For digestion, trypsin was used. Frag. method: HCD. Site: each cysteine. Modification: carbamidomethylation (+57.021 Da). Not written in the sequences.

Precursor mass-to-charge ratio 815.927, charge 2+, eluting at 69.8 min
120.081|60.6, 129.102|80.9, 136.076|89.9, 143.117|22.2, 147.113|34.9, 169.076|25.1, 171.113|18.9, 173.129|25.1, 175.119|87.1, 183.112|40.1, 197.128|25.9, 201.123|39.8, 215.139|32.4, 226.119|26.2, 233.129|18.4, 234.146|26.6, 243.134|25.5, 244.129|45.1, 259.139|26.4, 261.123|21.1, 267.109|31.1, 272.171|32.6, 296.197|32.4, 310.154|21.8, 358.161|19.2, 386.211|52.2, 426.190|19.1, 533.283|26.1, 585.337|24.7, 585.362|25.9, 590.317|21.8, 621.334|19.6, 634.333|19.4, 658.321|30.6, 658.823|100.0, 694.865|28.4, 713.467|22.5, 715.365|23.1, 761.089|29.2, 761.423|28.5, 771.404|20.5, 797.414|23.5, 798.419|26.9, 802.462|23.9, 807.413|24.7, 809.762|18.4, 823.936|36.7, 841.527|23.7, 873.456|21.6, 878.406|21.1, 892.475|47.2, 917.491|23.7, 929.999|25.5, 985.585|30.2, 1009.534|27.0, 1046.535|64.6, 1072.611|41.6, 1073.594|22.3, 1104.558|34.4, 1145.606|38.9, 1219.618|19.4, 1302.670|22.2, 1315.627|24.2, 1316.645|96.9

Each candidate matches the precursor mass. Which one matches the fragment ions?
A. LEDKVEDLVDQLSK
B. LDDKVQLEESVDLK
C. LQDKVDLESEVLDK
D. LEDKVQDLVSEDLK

A

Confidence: almost certain
Marked peaks: {"y(1)-H2O": 129.10, "y(1)": 147.11, "a(2)": 215.14, "y(2)": 234.15, "b(2)": 243.13, "b(3)": 358.16, "y(5)": 590.32, "y(12)(2+)": 694.87, "y(7)": 802.46, "precursor-NH3(2+)": 807.41, "y(8)": 917.49, "y(9)": 1046.54, "y(10)": 1145.61}
Likely also present: YPSLSLHGIEGAFSGSGAKTVIPR (3+), giving y(1) 175.12, b(2) 261.12, y(2) 272.17, y(6) 713.47, b(7) 798.42, y(8) 841.53, y(10) 985.59, y(11) 1072.61